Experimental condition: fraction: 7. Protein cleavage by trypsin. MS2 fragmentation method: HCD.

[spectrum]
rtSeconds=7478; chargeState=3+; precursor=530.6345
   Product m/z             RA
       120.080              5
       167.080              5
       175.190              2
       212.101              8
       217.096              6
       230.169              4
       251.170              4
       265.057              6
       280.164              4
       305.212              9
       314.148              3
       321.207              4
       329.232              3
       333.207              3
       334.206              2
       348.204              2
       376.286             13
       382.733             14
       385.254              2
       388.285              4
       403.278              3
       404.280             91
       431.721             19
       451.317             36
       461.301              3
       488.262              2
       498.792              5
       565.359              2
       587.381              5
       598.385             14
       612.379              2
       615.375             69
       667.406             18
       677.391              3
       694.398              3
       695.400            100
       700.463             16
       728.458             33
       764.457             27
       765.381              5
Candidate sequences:
1) [TMTpro]-VPNLPS[Phospho]FK[TMTpro] 99%
Calculated mass: 1588.8875 Da | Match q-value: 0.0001 | Precursor neutral mass: 1588.882 Da | Order taken from the database: P2-N3
Fragment assignments: 120.080 is immonium F, 212.101 is internal-PN, 265.057 is internal-PS[Phospho], 305.212 is intact tag, 334.206 is y3-H3PO4(2+), 376.286 is a1, 382.733 is y4-H3PO4(2+), 404.280 is b1, 431.721 is y4(2+), 451.317 is y1, 488.262 is y5(2+), 587.381 is a3, 598.385 is y2, 615.375 is b3, 667.406 is y3-H3PO4, 700.463 is a4, 728.458 is b4, 764.457 is y4-H3PO4, 765.381 is y3